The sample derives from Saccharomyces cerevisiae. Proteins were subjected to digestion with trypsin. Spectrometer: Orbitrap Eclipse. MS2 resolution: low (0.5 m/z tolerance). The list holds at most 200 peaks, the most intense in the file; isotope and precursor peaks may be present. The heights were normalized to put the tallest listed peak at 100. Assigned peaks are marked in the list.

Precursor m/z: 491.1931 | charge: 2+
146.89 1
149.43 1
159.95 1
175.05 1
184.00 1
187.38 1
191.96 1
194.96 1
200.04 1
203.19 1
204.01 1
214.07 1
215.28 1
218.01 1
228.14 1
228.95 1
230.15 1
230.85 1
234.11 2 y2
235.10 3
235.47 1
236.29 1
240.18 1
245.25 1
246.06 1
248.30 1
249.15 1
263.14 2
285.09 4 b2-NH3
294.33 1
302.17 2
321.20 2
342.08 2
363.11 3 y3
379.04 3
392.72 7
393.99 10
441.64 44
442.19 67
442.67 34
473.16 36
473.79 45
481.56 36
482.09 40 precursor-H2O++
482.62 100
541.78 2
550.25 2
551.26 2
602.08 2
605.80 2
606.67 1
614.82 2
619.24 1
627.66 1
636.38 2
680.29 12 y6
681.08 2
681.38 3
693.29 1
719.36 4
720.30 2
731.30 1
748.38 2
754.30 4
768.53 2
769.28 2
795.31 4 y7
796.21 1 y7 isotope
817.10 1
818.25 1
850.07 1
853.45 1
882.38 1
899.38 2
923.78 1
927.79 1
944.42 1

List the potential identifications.
  WDDSDESK | very likely, 95%